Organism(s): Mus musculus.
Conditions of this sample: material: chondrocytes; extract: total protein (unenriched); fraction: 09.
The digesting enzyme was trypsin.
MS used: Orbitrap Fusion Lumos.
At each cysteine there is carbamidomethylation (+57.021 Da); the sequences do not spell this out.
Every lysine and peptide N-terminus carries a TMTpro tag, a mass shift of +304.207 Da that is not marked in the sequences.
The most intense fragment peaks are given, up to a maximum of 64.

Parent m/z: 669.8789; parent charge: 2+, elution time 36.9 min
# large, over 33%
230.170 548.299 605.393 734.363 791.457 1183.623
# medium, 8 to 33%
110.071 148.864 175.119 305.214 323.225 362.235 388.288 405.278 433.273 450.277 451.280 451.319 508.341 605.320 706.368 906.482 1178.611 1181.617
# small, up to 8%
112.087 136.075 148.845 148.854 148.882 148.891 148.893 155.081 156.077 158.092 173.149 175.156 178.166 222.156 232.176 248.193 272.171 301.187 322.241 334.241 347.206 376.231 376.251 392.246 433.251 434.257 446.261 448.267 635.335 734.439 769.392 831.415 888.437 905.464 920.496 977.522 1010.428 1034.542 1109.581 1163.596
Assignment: GGEADPGK 40%; else GGAEDPGK 30%; else GGADEPGK 5%
Two adjacent residues could be the other way round.
Peak assignments for the leading candidate: int(PG) (155.081), tag ion (305.214), a1 (334.241), b1 (362.235), y1 (451.319), y2 (508.341), b3 (548.299), y3 (605.393), a5 (706.368), b5 (734.363), y5 (791.457), b6 (831.415), b7 (888.437), y6 (920.496), y7 (977.522)